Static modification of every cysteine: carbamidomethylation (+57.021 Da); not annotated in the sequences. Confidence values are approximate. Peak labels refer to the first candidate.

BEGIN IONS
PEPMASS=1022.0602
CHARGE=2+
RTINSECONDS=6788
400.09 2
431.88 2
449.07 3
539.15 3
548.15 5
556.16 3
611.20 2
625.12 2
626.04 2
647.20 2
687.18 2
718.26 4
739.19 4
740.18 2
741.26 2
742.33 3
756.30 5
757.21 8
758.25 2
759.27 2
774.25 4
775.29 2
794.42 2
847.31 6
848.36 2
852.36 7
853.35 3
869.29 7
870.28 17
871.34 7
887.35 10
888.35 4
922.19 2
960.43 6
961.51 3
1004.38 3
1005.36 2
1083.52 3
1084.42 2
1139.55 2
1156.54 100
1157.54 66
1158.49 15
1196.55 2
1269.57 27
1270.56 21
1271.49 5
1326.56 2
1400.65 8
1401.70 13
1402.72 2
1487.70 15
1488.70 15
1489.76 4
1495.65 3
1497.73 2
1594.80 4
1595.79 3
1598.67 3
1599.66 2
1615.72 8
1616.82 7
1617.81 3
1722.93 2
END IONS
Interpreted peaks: {"449.07": "y4", "548.15": "y5", "647.20": "y6", "718.26": "y7", "847.31": "y8", "960.43": "y9", "1156.54": "y11", "1269.57": "y12", "1400.65": "y13", "1487.70": "y14", "1615.72": "y15", "556.16": "b5", "774.25": "b7", "887.35": "b8", "1083.52": "b10", "1196.55": "b11", "1495.65": "b14", "1594.80": "b15", "1722.93": "b16", "1139.55": "y11-NH3", "1598.67": "y15-NH3", "539.15": "b5-NH3", "625.12": "b6-H2O", "756.30": "b7-H2O", "757.21": "b7-NH3", "869.29": "b8-H2O", "870.28": "b8-NH3", "758.25": "b7-NH3 isotope", "775.29": "b7 isotope", "848.36": "y8 isotope", "871.34": "b8-NH3 isotope", "888.35": "b8 isotope", "961.51": "y9 isotope", "1084.42": "b10 isotope", "1157.54": "y11 isotope", "1270.56": "y12 isotope", "1488.70": "y14 isotope", "1595.79": "b15 isotope", "1599.66": "y15-NH3 isotope", "1616.82": "y15 isotope"}
Best hit: LSNLQSMLPVLEAVVQSSK [99%]
PTMs: none | Chemical formula: C89H155N23O29S | Error: -1.1 ppm | Explained intensity: 82% | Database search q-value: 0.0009 | Stretches of unproven order: L1-L4, P9-V10, S17-K19

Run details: This sample is of Rhizobium cf. leguminosarum origin. The sample: material: whole cell lysate; treatment: sulfoquinovose. Protein cleavage by trypsin. The peptide ions were fragmented by CID; the mass spectrometer was LTQ Orbitrap Elite. MS2 resolution: low (0.5 m/z tolerance).